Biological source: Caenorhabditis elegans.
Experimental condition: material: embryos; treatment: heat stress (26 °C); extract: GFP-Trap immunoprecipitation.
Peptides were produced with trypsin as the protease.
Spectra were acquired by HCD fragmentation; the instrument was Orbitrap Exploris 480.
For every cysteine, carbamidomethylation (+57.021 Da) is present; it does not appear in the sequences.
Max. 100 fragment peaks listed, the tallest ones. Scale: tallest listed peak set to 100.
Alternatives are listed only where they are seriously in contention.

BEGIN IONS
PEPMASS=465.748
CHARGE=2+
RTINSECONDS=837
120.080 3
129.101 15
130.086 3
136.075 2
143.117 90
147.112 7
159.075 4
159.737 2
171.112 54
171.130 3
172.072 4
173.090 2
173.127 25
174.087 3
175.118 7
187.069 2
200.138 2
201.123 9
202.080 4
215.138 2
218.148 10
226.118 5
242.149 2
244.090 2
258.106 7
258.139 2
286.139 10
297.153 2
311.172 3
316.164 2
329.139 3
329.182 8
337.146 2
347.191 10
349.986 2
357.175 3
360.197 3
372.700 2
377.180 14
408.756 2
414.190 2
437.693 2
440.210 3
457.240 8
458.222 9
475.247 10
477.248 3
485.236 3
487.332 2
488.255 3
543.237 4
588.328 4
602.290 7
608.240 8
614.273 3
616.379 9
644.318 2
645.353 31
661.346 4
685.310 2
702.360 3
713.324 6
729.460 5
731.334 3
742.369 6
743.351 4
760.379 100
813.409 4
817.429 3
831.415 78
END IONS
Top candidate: VADGLQEAK - 99%
Mods: none | Monoisotopic mass: 929.4818 Da | Matched intensity: 74% | Bonds covered: 8 of 8 | Source protein: ATP synthase subunit d, mitochondrial (atp-5, Q17763) | Residues: 113-121 | Taxon: Caenorhabditis elegans | Measured neutral mass: 929.481 Da
Identified fragments:
mz,ion
147.112,y1
218.148,y2
347.191,y3
475.247,y4
588.328,y5
645.353,y6
760.379,y7
831.415,y8
171.112,b2
286.139,b3
129.101,y1-H2O
130.086,y1-NH3
200.138,y2-H2O
201.123,y2-NH3
329.182,y3-H2O
457.240,y4-H2O
458.222,y4-NH3
742.369,y7-H2O
743.351,y7-NH3
813.409,y8-H2O
143.117,a2
159.075,AD-CO internal
187.069,AD internal
242.149,LQ internal
244.090,ADG internal
258.106,QE internal
357.175,ADGL internal